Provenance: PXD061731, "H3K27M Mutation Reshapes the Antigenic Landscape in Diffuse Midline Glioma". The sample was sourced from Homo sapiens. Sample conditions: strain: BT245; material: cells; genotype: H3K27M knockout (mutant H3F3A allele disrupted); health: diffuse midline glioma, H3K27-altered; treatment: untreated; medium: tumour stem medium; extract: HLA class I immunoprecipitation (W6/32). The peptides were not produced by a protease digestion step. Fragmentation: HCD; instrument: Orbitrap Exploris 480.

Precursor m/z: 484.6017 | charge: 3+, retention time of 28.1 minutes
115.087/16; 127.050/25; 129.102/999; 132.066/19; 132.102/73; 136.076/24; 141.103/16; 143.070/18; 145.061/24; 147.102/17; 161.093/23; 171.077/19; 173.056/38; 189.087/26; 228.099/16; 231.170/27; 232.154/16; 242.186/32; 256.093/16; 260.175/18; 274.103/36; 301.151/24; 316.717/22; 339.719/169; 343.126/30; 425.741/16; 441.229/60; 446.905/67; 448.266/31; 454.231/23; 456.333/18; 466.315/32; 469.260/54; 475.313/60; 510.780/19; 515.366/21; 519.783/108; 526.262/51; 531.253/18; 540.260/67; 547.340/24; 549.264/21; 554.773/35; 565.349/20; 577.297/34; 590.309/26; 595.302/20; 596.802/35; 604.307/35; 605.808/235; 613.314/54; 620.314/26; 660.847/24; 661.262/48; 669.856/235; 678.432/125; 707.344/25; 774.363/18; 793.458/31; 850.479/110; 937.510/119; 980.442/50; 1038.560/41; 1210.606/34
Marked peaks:
132.102 → y1+
231.170 → y2+
515.366 → y4+
678.432 → y5+
339.719 → y5++
793.458 → y6+
850.479 → y7+
425.741 → y7++
937.510 → y8+
469.260 → y8++
1038.560 → y9+
519.783 → y9++
577.297 → y10++
1210.606 → y11+
605.808 → y11++
669.856 → y12++
446.905 → y12+++
242.186 → b2+
774.363 → b8+
660.847 → b12++
510.780 → y9-H2O++
596.802 → y11-H2O++
141.103 → b3-H2O++
127.050 → int SG-H2O
145.061 → int SG
161.093 → int TS-CO
171.077 → int TS-H2O
173.056 → int GD
189.087 → int TS
256.093 → int GDT-H2O
274.103 → int GDT
301.151 → int KGD
448.266 → int YRK
136.076 → imm. Y
Putative peptide: IKGDTSGDYRKVL 99%
Elemental formula: C63H106N18O21
Monoisotopic mass: 1450.7780 Da
Matched intensity: 51%
Precursor neutral mass: 1450.783 Da
Order not shown by the fragments: R10-K11